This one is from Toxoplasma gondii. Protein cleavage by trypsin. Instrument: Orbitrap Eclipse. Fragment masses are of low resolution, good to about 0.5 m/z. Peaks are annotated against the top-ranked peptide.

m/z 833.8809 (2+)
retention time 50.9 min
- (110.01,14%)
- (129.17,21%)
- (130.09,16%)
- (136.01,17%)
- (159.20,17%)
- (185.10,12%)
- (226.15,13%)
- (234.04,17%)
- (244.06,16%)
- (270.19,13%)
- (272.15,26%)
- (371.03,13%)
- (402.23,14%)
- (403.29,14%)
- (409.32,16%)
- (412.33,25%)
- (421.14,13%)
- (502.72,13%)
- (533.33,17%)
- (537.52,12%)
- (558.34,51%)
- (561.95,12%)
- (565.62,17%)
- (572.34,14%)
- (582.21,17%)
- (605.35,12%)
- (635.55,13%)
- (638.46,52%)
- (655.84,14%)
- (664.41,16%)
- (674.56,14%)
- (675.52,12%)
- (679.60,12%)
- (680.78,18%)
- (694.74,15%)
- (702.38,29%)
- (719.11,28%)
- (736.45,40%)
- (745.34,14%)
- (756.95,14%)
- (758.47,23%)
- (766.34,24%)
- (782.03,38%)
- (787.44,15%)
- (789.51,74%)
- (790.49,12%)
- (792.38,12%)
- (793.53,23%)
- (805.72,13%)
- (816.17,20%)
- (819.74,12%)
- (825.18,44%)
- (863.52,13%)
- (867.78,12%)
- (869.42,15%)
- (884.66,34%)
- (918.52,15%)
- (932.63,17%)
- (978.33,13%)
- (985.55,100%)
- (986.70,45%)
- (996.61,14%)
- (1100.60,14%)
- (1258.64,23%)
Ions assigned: [(129.17, "y1-H2O"), (159.20, "imm. W"), (244.06, "b2-H2O"), (409.32, "b3"), (558.34, "y4"), (702.38, "y6"), (789.51, "y7"), (790.49, "y7 M+1"), (825.18, "precursor-H2O 2+"), (985.55, "y9"), (986.70, "y9 M+1"), (1100.60, "y10"), (1258.64, "y12")]
Sequences that fit:
  NFM(ox)GTDPVSGSPQWK (fairly high)
Mods: oxidation on M3
Monoisotopic mass: 1665.7457 Da
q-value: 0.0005
Source protein: Uncharacterized protein (TGME49_221390, S8GJE3)
Stretches of unproven order: N1-M3, G4-T5, P7-V8, G10-S11, P12-K15